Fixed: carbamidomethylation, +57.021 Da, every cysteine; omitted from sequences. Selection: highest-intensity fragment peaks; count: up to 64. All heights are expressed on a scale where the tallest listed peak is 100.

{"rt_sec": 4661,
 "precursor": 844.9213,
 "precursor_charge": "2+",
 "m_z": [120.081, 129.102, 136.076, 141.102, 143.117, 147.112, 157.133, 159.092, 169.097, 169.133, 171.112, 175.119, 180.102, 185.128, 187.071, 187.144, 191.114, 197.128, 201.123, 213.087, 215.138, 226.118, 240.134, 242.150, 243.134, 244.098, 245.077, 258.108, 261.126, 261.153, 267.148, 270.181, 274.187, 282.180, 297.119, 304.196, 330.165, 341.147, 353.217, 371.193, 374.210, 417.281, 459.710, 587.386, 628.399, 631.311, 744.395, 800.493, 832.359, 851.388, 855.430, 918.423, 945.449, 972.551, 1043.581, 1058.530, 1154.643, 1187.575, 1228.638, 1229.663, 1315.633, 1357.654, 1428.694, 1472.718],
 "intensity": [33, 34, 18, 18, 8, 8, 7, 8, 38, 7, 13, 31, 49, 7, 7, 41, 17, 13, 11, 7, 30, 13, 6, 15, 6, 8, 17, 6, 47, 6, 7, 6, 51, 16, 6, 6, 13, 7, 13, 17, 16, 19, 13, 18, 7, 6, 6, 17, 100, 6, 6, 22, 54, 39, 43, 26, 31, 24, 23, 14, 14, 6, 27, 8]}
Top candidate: LM[+15.9949]LQEILPCEGDVR (confident, 99%)
Modifications: oxidation on M2
Elemental formula: C71H121N19O24S2
Calculated mass: 1687.8273 Da
Matched intensity: 33%
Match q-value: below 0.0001
Protein: ABC transporter domain-containing protein (PANT1444_LOCUS7884, A0A7S0EGY2)
Position in protein: 133-146
Taxon: Phaeocystis antarctica
Observed mass: 1687.828 Da
Peak identities: 832.359 y7, 945.449 y8, 274.187 y2, 261.126 b2, 175.119 y1, 1058.530 y9, 1187.575 y10, 371.193 LQE internal, 374.210 b3, 1315.633 y11, 197.128 b2-64, 744.395 b6, 631.311 b5

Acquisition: This sample is of Phaeocystis antarctica origin. The enzyme used for digestion was trypsin. Instrument for these spectra: Q Exactive.